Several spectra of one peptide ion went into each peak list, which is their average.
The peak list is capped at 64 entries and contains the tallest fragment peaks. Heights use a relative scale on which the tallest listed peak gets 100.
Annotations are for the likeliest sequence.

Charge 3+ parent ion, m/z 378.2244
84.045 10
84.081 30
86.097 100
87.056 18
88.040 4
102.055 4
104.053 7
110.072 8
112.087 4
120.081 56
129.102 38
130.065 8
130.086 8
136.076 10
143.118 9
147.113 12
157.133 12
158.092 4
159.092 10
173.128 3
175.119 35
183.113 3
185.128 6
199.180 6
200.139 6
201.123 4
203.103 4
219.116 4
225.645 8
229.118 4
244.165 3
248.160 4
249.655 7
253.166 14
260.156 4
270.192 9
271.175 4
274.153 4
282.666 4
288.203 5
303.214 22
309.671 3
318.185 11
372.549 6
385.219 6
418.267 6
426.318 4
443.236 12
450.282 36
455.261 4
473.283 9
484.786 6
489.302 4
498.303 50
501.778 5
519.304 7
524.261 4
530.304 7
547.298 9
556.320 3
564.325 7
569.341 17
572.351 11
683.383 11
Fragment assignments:
* 175.119 = y1
* 303.214 = y2
* 450.282 = y3
* 225.645 = y3++
* 564.325 = y4
* 282.666 = y4++
* 318.185 = y5++
* 270.192 = b2
* 498.303 = b4
* 249.655 = b4++
* 569.341 = b5
* 683.383 = b6
* 158.092 = y1-NH3
* 547.298 = y4-NH3
* 274.153 = y4-NH3++
* 309.671 = y5-NH3++
* 501.778 = y8-NH3++
* 253.166 = b2-NH3
* 372.549 = precursor-NH3+++
* 201.123 = internal ID-CO
* 229.118 = internal ID
* 385.219 = internal RID
* 84.081 = Imm-K-NH3
* 86.097 = Imm-L/I
* 87.056 = Imm-N
* 88.040 = Imm-D
* 112.087 = Imm-R-NH3
* 120.081 = Imm-F
Best candidate: LRIDANFKR (confidence 99%)
Modifications: none; Explained intensity: 65%; Cleavages seen: 6 of 8; From protein: Malate synthase G (glcB, P37330); Residues: 10-18; Stretches of unproven order: L1-R2, I3-D4

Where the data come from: Species of origin: Escherichia coli. The experiment used HCD for fragmentation.